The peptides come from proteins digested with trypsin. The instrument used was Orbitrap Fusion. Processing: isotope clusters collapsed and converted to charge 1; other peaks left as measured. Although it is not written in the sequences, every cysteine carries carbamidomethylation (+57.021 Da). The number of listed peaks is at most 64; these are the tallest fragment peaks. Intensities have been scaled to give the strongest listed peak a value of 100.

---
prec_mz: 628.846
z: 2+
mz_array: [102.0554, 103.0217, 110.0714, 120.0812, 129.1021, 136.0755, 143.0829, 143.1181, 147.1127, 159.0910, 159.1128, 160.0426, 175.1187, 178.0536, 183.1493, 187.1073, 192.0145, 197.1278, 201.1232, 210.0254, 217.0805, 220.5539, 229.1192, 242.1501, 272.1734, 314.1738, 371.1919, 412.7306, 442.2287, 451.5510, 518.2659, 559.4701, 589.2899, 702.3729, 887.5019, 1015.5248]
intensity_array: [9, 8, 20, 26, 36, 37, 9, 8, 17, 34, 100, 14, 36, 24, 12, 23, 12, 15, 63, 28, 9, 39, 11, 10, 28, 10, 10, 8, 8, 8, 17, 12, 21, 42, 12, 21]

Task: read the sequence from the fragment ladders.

The precursor appears at m/z 628.846 with charge 2+; its neutral mass is 1255.677 Da.

Stepping through the y ions from the C-terminus, beginning from water plus a proton (19.018):
y1 175.1187: +156.1009 = R
y 518.2659: +343.1472 = a stretch of undetermined residues
y 589.2899: +71.0240 = A
y 702.3729: +113.0830 = L/I
y 1015.5248: +313.1519 = a stretch of undetermined residues
Mass difference, last y ion to MH+: 241.16 = maybe K + L/I, or L/I + Q; order not shown

Series: b; read from: N-terminus; start: a proton (1.007):
b2 143.0829: +142.0756 = tentatively A + A
b3 242.1501: +99.0672 = V
b4 371.1919: +129.0418 = E
b5 442.2287: +71.0368 = A

b 442.2287 plus y 702.3729 differs from the neutral mass plus two protons by 113.09 = L/I

These steps get as far as <gap 142.0756>VEALLA<gap 343.1472>R, leaving the gaps open. Any L could be I.

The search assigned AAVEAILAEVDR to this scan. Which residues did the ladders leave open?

AA weighs 142.074, for the gap of 142.0756.
EVD weighs 343.138, for the gap of 343.1472.
The whole peptide comes to 1255.677 Da, against 1255.677 measured.

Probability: 99%
Fragment ions:
  702.3729 y6
  175.1187 y1
  1015.5248 y9
  589.2899 y5
  518.2659 y4
  371.1919 b4
  242.1501 b3
  102.0554 imm. E
  143.0829 b2
  442.2287 b5